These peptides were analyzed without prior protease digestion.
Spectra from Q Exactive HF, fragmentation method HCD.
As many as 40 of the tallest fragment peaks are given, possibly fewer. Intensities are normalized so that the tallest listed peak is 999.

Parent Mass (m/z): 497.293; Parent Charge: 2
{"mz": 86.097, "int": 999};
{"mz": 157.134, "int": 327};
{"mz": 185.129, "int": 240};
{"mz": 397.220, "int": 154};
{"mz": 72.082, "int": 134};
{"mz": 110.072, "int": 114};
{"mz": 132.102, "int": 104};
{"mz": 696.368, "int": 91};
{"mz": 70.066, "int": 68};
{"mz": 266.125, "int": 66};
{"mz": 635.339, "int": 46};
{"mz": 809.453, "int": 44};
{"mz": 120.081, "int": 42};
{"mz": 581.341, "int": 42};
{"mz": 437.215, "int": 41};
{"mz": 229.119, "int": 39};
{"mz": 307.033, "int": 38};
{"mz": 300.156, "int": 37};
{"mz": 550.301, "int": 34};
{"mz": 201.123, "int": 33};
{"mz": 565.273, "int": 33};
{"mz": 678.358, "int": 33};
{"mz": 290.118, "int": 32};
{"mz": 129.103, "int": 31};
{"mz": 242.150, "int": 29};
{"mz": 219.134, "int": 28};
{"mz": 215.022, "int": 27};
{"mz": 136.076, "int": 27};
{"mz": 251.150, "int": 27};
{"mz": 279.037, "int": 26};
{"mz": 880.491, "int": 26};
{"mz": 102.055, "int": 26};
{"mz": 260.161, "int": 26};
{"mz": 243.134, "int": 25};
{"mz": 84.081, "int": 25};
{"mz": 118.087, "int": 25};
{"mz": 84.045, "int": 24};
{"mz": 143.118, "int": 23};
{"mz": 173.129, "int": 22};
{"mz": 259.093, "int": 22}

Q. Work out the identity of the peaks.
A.
mz,ion
132.102,y1 +L
260.161,y2 +Q
397.220,y3 +H
581.341,y5 +AI
696.368,y6 +D
809.453,y7 +I
880.491,y8 +A
185.129,b2 +LA
242.150,y2-H2O
243.134,y2-NH3
678.358,y6-H2O
157.134,a2
201.123,internal ID-CO
229.119,internal ID
251.150,internal IH
266.125,internal HQ
300.156,internal AID
437.215,internal DAIH
84.045,immonium Q-NH3
86.097,immonium L/I
110.072,immonium H

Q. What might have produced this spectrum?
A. LAIDAIHQL (99%)

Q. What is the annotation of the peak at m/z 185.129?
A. You are looking at b2 at m/z 185.129, which corresponds to the first 2 residues (LA), charge 1+.

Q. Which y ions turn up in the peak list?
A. y1, y2, y3, y5, y6, y7 and y8.